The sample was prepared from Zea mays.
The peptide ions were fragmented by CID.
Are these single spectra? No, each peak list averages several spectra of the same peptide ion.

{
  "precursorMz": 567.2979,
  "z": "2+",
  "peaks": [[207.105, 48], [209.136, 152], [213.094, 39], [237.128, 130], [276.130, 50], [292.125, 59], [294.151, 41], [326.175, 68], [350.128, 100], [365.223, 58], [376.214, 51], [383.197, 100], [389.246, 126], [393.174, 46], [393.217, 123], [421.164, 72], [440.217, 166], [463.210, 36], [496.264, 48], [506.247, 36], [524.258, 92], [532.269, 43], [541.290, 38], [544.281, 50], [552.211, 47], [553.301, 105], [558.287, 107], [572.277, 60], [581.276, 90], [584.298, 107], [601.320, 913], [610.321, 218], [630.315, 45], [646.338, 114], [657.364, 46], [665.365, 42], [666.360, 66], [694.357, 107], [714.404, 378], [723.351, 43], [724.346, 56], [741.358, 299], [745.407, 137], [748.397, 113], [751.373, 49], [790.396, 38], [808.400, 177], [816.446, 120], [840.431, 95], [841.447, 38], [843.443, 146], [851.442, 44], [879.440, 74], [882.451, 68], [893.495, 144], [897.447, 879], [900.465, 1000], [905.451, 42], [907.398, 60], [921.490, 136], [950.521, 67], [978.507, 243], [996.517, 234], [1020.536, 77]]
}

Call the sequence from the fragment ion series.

The 2+ precursor ion, m/z 567.2979, has neutral mass 1132.581 Da.

y ladder (C-terminus first), start = water + proton (19.018):
y2 213.094: +194.076 = a gap that may be G + H (this step gives no order)
y3 326.175: +113.081 = L/I
y4 383.197: +57.022 = G
y5 440.217: +57.020 = G
y6 553.301: +113.084 = L/I
y7 610.321: +57.020 = G
y8 741.358: +131.037 = M
y9 840.431: +99.073 = V
y10 897.447: +57.016 = G
y11 996.517: +99.070 = V
What is left from the last y ion to MH+: 137.07 = H

Here is the b series, read from the N-terminus and starting from a proton (1.007):
b2 237.128: +236.121 = a gap that may be H + V (this step gives no order)
b3 294.151: +57.023 = G
b4 393.217: +99.066 = V
b5 524.258: +131.041 = M
b6 581.276: +57.018 = G
b7 694.357: +113.081 = L/I
b8 751.373: +57.016 = G
b9 808.400: +57.027 = G
b10 921.490: +113.090 = L/I
b11 978.507: +57.017 = G
The whole peptide (MH+ - H2O) lies 137.07 above the last b ion, matching H

The matching peptide is HVGVMGLGGLGH; 1132.581 Da is its calculated mass. The steps do not tell L from I, so the letters chosen there are not shown by the ladders.

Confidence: very strong
Peak labels: {"209.136": "a2", "213.094": "y2", "237.128": "b2", "294.151": "b3", "326.175": "y3", "365.223": "a4", "383.197": "y4", "393.217": "b4", "440.217": "y5", "496.264": "a5", "506.247": "b5-H2O", "524.258": "b5", "553.301": "y6", "558.287": "parent-H2O++", "581.276": "b6", "610.321": "y7", "666.360": "a7", "694.357": "b7", "741.358": "y8", "751.373": "b8", "790.396": "b9-H2O", "808.400": "b9", "840.431": "y9", "841.447": "y9 13C", "893.495": "a10", "897.447": "y10", "921.490": "b10", "950.521": "a11", "978.507": "b11", "996.517": "y11"}